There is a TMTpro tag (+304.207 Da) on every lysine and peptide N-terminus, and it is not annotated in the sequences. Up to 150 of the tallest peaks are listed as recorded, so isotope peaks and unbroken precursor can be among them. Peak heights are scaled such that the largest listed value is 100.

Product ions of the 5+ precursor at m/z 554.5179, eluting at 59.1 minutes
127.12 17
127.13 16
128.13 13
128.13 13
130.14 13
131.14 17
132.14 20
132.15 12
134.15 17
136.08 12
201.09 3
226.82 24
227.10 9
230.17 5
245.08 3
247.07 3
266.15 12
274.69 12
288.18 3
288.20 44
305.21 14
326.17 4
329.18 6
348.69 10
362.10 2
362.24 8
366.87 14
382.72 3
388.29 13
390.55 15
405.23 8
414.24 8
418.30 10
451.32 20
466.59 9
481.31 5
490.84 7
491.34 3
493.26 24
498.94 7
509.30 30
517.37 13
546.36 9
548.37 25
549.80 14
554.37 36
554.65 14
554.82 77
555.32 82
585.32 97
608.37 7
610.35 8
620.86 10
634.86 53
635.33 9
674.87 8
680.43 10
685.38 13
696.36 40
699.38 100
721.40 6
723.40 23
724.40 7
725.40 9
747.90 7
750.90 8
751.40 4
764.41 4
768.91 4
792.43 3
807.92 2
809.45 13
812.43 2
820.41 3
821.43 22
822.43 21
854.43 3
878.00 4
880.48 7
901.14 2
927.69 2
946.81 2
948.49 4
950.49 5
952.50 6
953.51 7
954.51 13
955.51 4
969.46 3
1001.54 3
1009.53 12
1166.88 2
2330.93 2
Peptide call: GFVDMDEKEEKPK
Probability correct: 99%
Could also be: none close
PTMs: only the fixed ones | Theoretical neutral mass: 2767.5572 Da | Error: -1.5 ppm | Share of listed intensity explained: 25% | From protein: Putative regulatory protein (Bd2879, Q6MJA2) | Residues: 335-347 | Taxon: Bdellovibrio bacteriovorus | Observed mass: 2767.553 Da | Residues the ladder does not order: M5-D6, E7-E10
What each peak is: 127.12 [reporter ion] | 127.13 [reporter ion] | 128.13 [reporter ion] | 128.13 [reporter ion] | 130.14 [reporter ion] | 131.14 [reporter ion] | 132.14 [reporter ion] | 132.15 [reporter ion] | 134.15 [reporter ion] | 274.69 [y2^2+] | 305.21 [tag ion] | 362.24 [b1] | 451.32 [y1] | 481.31 [a2] | 490.84 [y3^2+] | 491.34 [y3^2+ isotope] | 509.30 [b2] | 546.36 [y4-H2O^2+] | 548.37 [y2] | 608.37 [b3] | 723.40 [b4] | 724.40 [b4 isotope] | 821.43 [b9-H2O^2+] | 969.46 [b6]

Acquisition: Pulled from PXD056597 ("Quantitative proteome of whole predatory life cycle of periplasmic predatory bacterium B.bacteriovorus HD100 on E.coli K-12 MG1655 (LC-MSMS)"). The sample originates from Bdellovibrio bacteriovorus HD100. Experimental condition: strain: HD100 and K-12 MG1655; material: cell pellet; genotype: wild type; medium: Ca/HEPES buffer. Proteins were cut into peptides with trypsin. The experiment used Orbitrap Fusion Lumos as its mass spectrometer.